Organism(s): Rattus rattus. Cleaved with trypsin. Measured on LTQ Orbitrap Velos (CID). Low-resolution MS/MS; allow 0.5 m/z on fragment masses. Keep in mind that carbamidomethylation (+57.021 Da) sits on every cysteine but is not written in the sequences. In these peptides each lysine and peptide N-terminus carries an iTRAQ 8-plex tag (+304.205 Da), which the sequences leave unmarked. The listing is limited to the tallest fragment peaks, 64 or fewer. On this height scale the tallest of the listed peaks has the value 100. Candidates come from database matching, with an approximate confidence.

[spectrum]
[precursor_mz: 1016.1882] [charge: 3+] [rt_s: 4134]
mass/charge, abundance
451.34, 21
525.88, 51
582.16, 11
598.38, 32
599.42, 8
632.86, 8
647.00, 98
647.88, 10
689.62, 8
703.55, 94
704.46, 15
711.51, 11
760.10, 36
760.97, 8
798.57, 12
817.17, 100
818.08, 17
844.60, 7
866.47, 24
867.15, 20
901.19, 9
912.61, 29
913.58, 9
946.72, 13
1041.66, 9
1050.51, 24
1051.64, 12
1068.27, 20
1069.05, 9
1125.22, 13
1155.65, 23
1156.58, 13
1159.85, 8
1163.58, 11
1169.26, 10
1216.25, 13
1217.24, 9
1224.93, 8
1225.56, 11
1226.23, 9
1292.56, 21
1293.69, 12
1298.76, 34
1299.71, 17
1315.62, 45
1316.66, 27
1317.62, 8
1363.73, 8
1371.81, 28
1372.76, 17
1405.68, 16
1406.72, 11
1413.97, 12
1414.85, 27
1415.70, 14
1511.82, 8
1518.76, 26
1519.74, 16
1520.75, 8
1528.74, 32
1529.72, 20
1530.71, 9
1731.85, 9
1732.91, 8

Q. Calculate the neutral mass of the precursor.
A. Taking the proton mass 1.00728 off the m/z and then multiplying by 3 gives 3045.543 Da.

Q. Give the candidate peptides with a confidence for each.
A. ERGQCDLELINVCNENSLFK (0.99)

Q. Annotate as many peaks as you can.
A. 817.17 is b11++; 647.00 is b8++; 703.55 is b9++; 525.88 is b6++; 1315.62 is y8; 760.10 is b10++; 1298.76 is b19++; 598.38 is y2; 1528.74 is y10; 912.61 is y5; 1316.66 is y8 iso1; 1414.85 is y9; 1518.76 is b10; 1050.51 is b6; 866.47 is b12++; 1155.65 is y7; 451.34 is y1; 1292.56 is b8; 1529.72 is y10 iso1; 1068.27 is b15++; 1519.74 is b10 iso1; 1405.68 is b9; 1415.70 is y9 iso1; 946.72 is b13++; 1156.58 is y7 iso1; 1125.22 is b16++; 1216.25 is b18-H2O++; 1293.69 is b8 iso1; 1051.64 is b6 iso1; 798.57 is y4; 1406.72 is b9 iso1; 711.51 is y3; 1225.56 is b18++; 1163.58 is b7; 913.58 is y5 iso1; 1041.66 is y6; 1731.85 is b12; 1732.91 is b12 iso1; 1511.82 is y10-NH3; 599.42 is y2 iso1

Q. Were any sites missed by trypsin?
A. 1 left uncut: after R2.

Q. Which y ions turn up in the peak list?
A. y1, y2, y3, y4, y5, y6, y7, y8, y9 and y10.

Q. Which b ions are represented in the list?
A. b6, b7, b8, b9, b10, b11, b12, b13, b15, b16, b18 and b19.